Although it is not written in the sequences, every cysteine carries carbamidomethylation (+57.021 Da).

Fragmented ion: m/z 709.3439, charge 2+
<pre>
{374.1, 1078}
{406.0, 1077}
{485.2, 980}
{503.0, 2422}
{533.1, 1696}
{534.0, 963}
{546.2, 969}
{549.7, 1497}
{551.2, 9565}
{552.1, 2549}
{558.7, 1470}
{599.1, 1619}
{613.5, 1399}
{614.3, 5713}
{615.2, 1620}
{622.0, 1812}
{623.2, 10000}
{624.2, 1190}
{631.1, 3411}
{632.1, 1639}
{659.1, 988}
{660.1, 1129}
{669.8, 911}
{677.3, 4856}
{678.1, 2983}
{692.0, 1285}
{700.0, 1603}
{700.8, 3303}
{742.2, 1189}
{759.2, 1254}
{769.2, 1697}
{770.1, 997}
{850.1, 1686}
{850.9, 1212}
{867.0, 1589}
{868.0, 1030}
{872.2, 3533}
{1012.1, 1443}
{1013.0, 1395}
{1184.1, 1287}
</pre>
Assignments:
mz,ion
374.1,y3
503.0,y4
631.1,y5
759.2,y6
872.2,y7
558.7,y9(2+)
623.2,y10(2+)
546.2,b5
659.1,b6
742.2,y6-17
769.2,b7-18
614.3,y10-18(2+) or y5-17
700.0,p-18(2+)
632.1,y5 M+1
Best hit: GDEEDLQKENIK
Confidence in the match: firm, 99%
PTMs: none; Elemental formula: C58H96N16O25; Calculated mass: 1416.6733 Da; Precursor mass error: -0.0 ppm; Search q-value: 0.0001; Precursor neutral mass: 1416.673 Da; Residues whose order the peaks leave open: G1-D2, E4-D5, N10-K12

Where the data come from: Protease: trypsin. Ion dissociation was performed by CID. Fragment masses are of low resolution, good to about 0.5 m/z.